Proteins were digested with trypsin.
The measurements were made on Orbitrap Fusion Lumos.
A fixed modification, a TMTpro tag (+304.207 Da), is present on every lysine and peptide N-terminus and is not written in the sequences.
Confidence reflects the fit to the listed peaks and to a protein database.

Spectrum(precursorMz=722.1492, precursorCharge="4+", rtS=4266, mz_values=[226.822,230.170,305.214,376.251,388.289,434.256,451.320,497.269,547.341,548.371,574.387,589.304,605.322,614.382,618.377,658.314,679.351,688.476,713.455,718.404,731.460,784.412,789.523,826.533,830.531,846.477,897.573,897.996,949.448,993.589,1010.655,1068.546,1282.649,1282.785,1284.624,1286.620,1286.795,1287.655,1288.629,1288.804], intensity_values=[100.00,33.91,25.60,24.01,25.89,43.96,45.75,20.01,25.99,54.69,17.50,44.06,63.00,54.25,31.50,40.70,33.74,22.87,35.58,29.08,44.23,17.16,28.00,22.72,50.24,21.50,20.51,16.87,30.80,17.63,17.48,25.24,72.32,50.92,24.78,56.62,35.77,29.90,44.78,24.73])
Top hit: DGQIQFVLLKGEPGHPDAEAR [very likely]
Mods: only the fixed ones | Monoisotopic mass: 2884.5692 Da | Error: -0.5 ppm | Cleavages seen: 5 of 20 | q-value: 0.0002 | Precursor neutral mass: 2884.568 Da | Order not shown by the fragments: D1-Q3, Q5-L9, K10-E12, P13-H15, P16-R21
Peaks accounted for:
605.322  b3
658.314  y6
949.448  y9
718.404  b4
305.214  intact tag
784.412  y12^2
Further peaks fit a co-eluting peptide: EIALVYK (2+), giving y1 451.320, b2 547.341, y2 614.382, b3 618.377, y3 713.455, b4 731.460, y4 826.533, b5 830.531, y5 897.573, b6 993.589, y6 1010.655